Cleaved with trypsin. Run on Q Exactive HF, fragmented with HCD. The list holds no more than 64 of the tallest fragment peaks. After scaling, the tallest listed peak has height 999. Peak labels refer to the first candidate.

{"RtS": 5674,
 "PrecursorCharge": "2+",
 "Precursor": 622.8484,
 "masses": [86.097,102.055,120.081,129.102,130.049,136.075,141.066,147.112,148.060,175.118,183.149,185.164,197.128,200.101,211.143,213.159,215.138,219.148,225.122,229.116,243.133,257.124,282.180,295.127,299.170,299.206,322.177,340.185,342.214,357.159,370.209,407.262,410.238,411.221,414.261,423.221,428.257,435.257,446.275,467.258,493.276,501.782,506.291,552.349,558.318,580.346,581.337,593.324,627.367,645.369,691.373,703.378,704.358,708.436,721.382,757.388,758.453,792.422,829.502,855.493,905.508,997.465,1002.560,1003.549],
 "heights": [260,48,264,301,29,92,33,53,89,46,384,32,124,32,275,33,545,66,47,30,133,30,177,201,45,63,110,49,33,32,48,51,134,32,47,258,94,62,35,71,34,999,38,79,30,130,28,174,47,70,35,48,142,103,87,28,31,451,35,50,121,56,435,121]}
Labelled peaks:
mz,ion
148.060,y1
295.127,y2
423.221,y3
593.324,y5
721.382,y6
792.422,y7
905.508,y8
1002.560,y9
501.782,y9^2
558.318,y10^2
243.133,b2
340.185,b3
130.049,y1-H2O
703.378,y6-H2O
704.358,y6-NH3
225.122,b2-H2O
322.177,b3-H2O
435.257,b4-H2O
506.291,b5-H2O
691.373,b7-H2O
102.055,a1
215.138,a2
183.149,int LP-CO
200.101,int AQ
211.143,int LP
257.124,int AQG
282.180,int PLA
299.170,int QGI
299.206,int GIK
370.209,int LAQG
410.238,int PLAQ
446.275,int GIKF
467.258,int PLAQG
580.346,int PLAQGI
86.097,imm L/I
120.081,imm F
Possible identities:
* ELPLAQGIKFE (prob. 99%)
Mods: none
Elemental formula: C58H93N13O17
Explained intensity: 77%
Cleavages seen: 9 of 10
Order taken from the database: G7-I8